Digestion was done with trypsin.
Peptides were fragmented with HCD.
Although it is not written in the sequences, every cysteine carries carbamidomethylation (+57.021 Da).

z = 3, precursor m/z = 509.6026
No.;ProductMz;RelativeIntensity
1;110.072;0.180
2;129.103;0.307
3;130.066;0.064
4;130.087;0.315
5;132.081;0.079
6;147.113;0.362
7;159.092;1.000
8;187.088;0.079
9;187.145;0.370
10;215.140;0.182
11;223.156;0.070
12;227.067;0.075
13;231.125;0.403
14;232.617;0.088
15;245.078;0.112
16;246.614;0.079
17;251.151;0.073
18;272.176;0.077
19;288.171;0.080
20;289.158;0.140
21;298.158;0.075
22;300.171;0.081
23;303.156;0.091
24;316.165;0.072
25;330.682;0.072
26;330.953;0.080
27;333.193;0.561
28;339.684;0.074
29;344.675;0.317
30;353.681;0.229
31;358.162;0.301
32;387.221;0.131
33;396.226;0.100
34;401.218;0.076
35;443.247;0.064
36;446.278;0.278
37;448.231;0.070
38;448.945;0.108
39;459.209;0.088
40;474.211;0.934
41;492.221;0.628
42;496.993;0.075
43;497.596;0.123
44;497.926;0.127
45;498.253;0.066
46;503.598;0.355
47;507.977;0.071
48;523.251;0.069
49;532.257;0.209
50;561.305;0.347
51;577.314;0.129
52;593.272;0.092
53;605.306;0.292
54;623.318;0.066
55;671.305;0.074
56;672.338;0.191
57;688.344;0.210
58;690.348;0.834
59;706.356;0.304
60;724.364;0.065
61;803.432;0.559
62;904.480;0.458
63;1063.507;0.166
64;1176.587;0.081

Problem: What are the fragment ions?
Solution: 110.072 [H immonium], 129.103 [y1-18], 130.087 [y1-17], 147.113 [y1], 159.092 [W immonium], 187.088 [b3^2], 187.145 [int(IT-28)], 215.140 [int(IT)], 223.156 [int(HI-28)], 227.067 [b2-18], 245.078 [b2], 246.614 [b4-18^2], 251.151 [int(HI)], 272.176 [int(LW-28)], 300.171 [int(LW)], 303.156 [b5-18^2], 316.165 [y2-17], 333.193 [y2], 353.681 [b6-18^2], 358.162 [int(IED)], 446.278 [y3], 459.209 [int(TIED)], 492.221 [b4-18], 503.598 [prec-18^3], 532.257 [b9-18^2], 561.305 [y4], 605.306 [b5-18], 623.318 [b5], 672.338 [y5-18], 690.348 [y5], 706.356 [b6-18], 724.364 [b6], 803.432 [y6], 904.480 [y7], 1063.507 [b9-18], 1176.587 [b10-18]

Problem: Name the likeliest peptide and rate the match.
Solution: EDKHITIEDLWK (prob. 99%)

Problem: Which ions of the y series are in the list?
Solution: y1, y2, y3, y4, y5, y6 and y7.

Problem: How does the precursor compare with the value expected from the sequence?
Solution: From the calculated m/z, 509.5998, an error of +5.4 ppm follows.

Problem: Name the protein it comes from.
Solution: Stromal interaction molecule 2 (STIM2, Q9P246), residues 115 to 126.

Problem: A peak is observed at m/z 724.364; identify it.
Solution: The peak at m/z 724.364 comes from b6, that is, the first 6 residues (EDKHIT), charge 1+.